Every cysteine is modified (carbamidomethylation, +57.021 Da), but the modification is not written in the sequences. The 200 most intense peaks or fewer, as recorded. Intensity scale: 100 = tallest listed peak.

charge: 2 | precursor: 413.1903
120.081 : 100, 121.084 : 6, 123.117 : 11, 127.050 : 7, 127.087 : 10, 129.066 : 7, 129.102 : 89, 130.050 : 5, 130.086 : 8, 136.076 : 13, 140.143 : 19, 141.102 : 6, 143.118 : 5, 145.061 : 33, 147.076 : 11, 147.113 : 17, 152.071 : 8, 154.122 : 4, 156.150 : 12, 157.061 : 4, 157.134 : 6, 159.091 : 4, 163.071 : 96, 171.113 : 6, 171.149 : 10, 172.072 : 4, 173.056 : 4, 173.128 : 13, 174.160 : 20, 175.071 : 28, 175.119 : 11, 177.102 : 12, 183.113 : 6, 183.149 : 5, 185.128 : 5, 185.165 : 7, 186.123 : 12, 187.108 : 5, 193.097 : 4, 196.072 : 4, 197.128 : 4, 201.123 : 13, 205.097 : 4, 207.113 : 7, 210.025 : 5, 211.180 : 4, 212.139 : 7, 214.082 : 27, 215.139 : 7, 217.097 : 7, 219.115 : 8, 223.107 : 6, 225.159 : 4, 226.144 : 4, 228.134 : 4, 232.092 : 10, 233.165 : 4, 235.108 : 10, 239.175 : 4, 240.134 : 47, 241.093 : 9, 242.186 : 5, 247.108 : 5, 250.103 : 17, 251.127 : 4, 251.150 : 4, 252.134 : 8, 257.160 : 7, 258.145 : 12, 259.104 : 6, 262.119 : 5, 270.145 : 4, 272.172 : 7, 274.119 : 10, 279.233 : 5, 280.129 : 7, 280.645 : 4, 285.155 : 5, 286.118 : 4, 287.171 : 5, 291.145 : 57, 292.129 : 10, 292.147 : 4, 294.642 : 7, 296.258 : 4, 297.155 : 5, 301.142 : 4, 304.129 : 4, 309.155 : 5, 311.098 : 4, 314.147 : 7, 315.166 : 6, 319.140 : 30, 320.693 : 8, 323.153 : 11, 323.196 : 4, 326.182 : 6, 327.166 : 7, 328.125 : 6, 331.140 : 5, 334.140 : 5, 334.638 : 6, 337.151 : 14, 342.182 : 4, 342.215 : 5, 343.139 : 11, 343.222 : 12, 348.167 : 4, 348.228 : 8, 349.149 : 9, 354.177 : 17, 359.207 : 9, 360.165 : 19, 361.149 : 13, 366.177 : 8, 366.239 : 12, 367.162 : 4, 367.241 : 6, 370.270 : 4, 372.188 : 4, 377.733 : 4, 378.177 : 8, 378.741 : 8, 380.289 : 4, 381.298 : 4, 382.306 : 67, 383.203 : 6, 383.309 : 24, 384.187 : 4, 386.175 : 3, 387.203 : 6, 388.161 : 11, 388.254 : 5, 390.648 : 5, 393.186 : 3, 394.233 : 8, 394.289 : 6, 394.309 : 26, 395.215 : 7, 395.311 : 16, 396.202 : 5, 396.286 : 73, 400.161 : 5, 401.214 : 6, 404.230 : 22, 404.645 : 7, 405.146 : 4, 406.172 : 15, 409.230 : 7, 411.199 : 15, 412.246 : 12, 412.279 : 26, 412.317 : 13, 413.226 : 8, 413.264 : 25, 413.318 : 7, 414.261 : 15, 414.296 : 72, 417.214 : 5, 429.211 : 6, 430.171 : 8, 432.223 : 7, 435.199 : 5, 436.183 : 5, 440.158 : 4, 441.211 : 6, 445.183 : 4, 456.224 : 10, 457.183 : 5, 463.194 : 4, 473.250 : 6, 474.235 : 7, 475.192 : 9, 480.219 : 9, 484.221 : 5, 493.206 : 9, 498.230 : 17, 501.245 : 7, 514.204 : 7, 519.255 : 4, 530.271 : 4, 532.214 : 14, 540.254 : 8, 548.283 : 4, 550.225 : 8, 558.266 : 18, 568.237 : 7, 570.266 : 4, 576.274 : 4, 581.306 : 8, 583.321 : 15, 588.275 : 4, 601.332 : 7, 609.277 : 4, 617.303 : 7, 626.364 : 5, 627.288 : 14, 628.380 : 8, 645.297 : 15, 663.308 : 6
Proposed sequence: GSLGGGFSSG - very high
Chemical formula: C34H52N10O14
Precursor error: -0.5 ppm
Matched intensity: 25%
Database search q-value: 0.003
Source protein: Keratin, type I cytoskeletal 10 (KRT10, P13645)
Protein positions: 41-50
Species: Homo sapiens
Neutral mass: 824.366 Da
Residues the ladder does not order: G1-S2, S9-G10
Annotated peaks: 120.081 Imm-F, 121.084 Imm-F isotope, 127.050 b2-H2O, 145.061 b2, 163.071 y2, 172.072 int. GGG, 228.134 int. LGG, 232.092 y3-H2O, 240.134 b3-H2O, 250.103 y3, 258.145 b3, 262.119 int. GGF, 274.119 int. GFS-H2O, 285.155 int. LGGG, 287.171 a4, 292.129 int. GFS, 297.155 b4-H2O, 315.166 b4, 319.140 int. GGGF, 349.149 int. GGFS, 354.177 b5-H2O, 372.188 b5, 401.214 a6, 411.199 b6-H2O, 429.211 b6, 436.183 y5-H2O, 493.206 y6-H2O, 548.283 a7, 550.225 y7-H2O, 558.266 b7-H2O, 568.237 y7, 576.274 b7, 645.297 b8-H2O, 663.308 b8

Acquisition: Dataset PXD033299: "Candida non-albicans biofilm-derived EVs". Sampled organism(s): Lodderomyces parapsilosis CDC317. The study characterises extracellular vesicles released by biofilms of three non-albicans Candida species, including their size and protein cargo and their effects on macrophage-like cells and antifungal resistance. This dataset holds the proteome of EVs from a 48 h Candida parapsilosis biofilm grown in RPMI 1640. Protein cleavage by trypsin. The instrument used was Q Exactive.